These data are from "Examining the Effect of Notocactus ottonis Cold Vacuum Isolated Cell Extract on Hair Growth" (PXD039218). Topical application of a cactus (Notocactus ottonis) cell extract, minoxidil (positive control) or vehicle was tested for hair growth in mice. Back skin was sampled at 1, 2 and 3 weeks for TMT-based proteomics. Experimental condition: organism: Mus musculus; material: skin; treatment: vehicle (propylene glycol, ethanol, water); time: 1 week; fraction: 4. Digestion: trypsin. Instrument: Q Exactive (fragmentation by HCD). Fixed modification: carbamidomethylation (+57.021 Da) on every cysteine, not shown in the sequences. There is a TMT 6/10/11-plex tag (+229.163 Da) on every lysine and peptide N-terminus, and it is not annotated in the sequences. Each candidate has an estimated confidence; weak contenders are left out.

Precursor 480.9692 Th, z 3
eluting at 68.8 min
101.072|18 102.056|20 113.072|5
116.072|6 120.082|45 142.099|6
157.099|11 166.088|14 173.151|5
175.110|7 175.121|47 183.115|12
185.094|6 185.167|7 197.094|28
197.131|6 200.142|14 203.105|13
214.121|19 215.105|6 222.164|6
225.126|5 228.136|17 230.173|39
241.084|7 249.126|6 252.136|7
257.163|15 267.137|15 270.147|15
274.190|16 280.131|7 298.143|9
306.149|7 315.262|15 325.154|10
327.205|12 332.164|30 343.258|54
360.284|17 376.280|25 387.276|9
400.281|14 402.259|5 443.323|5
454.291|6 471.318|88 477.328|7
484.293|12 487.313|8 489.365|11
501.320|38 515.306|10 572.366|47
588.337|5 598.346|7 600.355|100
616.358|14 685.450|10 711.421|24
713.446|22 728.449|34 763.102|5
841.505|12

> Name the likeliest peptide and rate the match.
LQELQVNLVR
ID confidence: confident

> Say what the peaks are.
[(471.318, "b2"), (343.258, "b1"), (175.121, "y1"), (572.366, "a3"), (230.173, "tag ion"), (501.320, "y4"), (728.449, "y6"), (711.421, "y6-17"), (713.446, "b4"), (102.056, "E immonium"), (214.121, "VN internal"), (101.072, "Q immonium"), (228.136, "QV internal"), (274.190, "y2"), (257.163, "y2-17"), (315.262, "a1"), (200.142, "QV-28 internal"), (484.293, "y4-17"), (841.505, "b5"), (327.205, "VNL internal"), (685.450, "a4"), (387.276, "y3"), (454.291, "b2-17"), (443.323, "a2")]

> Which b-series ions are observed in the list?
b1, b2, b4 and b5.

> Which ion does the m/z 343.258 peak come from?
The annotation at m/z 343.258 is b1, which stands for the first residue (L), charge 1+.

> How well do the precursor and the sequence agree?
The calculated m/z comes out at 480.9627, for an error of +13.5 ppm.